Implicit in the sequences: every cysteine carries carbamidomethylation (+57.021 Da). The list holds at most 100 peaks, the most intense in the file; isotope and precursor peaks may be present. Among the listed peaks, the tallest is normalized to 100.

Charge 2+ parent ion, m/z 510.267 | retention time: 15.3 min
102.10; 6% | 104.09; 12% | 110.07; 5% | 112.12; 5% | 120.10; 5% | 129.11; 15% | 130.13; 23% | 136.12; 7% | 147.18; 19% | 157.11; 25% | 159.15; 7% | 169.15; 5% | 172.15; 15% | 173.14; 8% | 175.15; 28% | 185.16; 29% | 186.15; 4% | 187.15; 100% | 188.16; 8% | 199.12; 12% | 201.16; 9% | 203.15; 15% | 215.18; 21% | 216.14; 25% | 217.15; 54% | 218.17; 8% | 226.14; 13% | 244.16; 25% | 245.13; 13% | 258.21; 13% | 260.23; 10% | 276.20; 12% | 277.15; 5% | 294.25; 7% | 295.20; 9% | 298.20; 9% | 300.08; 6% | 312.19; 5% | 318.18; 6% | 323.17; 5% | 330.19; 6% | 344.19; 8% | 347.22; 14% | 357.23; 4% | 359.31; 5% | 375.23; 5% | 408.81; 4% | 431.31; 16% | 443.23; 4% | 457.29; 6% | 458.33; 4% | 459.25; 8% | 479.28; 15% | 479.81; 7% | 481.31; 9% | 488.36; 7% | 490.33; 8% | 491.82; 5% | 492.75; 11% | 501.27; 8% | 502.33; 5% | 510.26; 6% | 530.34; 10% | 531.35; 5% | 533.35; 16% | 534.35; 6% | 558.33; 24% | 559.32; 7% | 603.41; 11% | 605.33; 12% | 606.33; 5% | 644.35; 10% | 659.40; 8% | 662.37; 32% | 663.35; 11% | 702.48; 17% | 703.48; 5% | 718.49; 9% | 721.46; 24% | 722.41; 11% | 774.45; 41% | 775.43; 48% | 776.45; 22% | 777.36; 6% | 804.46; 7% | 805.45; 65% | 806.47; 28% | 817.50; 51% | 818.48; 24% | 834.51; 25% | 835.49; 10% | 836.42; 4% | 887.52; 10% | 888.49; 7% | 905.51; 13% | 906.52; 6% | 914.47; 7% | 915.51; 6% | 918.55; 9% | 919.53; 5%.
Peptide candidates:
  TTDVDEVLK (90%)
Formula: C43H74N10O18
Bond coverage: 8 of 8
From protein: Replication factor C small subunit (Nmar_0240, A9A308)
Protein positions: 228-236
Organism: Nitrosopumilus maritimus
Observed mass: 1018.519 Da
Residues the ladder does not order: none
Fragment ions:
mz,ion
147.18,y1
260.23,y2
359.31,y3
488.36,y4
603.41,y5
702.48,y6
817.50,y7
918.55,y8
203.15,b2
318.18,b3
129.11,y1-H2O
130.13,y1-NH3
185.16,b2-H2O
300.08,b3-H2O
175.15,a2
703.48,y6 M+1
818.48,y7 M+1
919.53,y8 M+1

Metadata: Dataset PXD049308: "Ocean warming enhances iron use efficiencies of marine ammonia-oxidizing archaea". The sample was prepared from Nitrosopumilus maritimus SCM1. Recorded for this sample: strain: SCM1; material: whole cells; medium: trace metal clean medium with 1 mM ammonia. For digestion, trypsin was used. Which instrument? Orbitrap Fusion. Fragment m/z values are accurate only to about 0.5.